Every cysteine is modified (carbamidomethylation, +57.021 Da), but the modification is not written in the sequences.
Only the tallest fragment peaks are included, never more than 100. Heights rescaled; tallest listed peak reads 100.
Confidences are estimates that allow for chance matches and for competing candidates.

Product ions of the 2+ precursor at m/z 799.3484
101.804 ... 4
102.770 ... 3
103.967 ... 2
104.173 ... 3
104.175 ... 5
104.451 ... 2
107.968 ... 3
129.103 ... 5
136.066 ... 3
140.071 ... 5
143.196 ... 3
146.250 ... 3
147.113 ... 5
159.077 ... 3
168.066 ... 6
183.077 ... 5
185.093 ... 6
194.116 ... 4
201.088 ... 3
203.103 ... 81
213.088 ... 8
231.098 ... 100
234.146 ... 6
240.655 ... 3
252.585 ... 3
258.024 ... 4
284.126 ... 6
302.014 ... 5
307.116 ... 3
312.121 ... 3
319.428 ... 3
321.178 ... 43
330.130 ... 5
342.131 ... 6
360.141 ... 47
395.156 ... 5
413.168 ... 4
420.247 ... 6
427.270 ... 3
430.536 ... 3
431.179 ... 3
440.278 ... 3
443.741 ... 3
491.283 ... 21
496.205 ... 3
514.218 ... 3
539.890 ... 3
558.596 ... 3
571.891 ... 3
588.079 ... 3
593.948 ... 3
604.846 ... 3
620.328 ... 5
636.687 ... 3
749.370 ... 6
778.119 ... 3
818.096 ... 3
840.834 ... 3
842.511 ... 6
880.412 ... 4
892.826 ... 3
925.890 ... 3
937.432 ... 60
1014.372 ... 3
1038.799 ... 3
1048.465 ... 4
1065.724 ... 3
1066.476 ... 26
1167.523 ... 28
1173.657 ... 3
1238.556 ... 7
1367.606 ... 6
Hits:
#1 TEEATEGMEEAVSSK - secure
Modified residues: none
Formula: C63H104N16O30S
Bond coverage: 13 of 14
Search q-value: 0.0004
Taxon: Mus musculus
Order not fixed by the main ion series: T1-E2
Peak identities: 231.098 -> b2+; 203.103 -> a2+; 937.432 -> y9+; 360.141 -> b3+; 321.178 -> y3+; 1167.523 -> y11+; 1066.476 -> y10+; 491.283 -> y5+; 213.088 -> b2-H2O+; 1238.556 -> y12+; 749.370 -> y7+; 234.146 -> y2+; 420.247 -> y4+; 1367.606 -> y13+; 342.131 -> b3-H2O+; 330.130 -> internal EEA; 620.328 -> y6+; 147.113 -> y1+; 183.077 -> internal EA-H2O; 129.103 -> y1-H2O+; 1048.465 -> y10-H2O+; 413.168 -> b4-H2O+; 880.412 -> y8+; 431.179 -> b4+; 514.218 -> b5-H2O+; 312.121 -> internal EEA-H2O; 201.088 -> internal EA

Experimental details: Taxon: Mus musculus. The protease here was trypsin. The instrument was Q Exactive HF. Fragment peaks have been charge-reduced to 1+ wherever their charge could be determined.